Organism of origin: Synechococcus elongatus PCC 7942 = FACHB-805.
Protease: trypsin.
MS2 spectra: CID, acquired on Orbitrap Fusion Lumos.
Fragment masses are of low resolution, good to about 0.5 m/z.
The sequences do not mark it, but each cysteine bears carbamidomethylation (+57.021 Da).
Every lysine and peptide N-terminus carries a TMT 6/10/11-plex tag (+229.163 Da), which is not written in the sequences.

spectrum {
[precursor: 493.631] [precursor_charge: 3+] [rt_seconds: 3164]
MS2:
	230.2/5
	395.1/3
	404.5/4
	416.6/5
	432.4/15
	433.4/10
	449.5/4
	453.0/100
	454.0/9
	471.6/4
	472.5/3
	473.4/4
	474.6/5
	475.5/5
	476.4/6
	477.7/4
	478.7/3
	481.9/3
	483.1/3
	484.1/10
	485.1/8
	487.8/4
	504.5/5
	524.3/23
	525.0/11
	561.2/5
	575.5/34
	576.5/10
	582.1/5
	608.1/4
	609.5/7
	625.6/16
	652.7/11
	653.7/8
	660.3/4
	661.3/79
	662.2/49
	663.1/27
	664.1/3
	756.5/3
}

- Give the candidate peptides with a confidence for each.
  SDKDAAGK
P(correct): 0.99
Also possible: -

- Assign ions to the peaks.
  432.4,b2
453.0,b4++
504.5,y3
575.5,y4
576.5,y4 M+1
582.1,y7++

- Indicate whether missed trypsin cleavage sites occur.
  The peptide has 1, after K3.